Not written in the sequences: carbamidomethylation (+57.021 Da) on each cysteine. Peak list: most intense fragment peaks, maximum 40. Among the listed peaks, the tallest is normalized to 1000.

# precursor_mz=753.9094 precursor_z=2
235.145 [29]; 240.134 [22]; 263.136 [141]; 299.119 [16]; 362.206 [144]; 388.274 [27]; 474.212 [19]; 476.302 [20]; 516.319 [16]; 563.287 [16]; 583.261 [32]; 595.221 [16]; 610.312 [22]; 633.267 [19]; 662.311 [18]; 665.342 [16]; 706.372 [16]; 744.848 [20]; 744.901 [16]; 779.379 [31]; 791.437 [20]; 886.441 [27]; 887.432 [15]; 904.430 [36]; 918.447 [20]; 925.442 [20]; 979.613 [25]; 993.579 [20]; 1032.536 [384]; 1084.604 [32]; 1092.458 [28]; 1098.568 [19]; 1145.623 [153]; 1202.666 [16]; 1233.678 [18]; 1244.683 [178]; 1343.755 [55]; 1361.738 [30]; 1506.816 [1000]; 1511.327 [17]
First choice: YVVLPRPVCFEK
P(correct): 0.99
Modifications: only the fixed ones
Molecular formula: C71H111N17O17S
Precursor mass error: -1.5 ppm
Explained intensity: 81%
Backbone bonds with an ion: 7 of 11
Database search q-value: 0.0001
From protein: Laminin subunit beta-1 (LAMB1, P07942)
Protein's organism: Homo sapiens
Stretches of unproven order: P5-R6, P7-V8, F10-K12
Ions assigned: [(235.145, "a2"), (263.136, "b2"), (362.206, "b3"), (583.261, "y4"), (610.312, "int(PRPVC)"), (744.901, "parent-H2O^2+"), (779.379, "y6"), (918.447, "y7-NH3"), (1032.536, "y8"), (1084.604, "b9"), (1145.623, "y9"), (1244.683, "y10"), (1343.755, "y11"), (1506.816, "parent")]

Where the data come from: The sample was taken from Homo sapiens. Proteolytic enzyme: trypsin. What were the spectra measured on? timsTOF Pro. Fragment peaks have been charge-reduced to 1+ wherever their charge could be determined.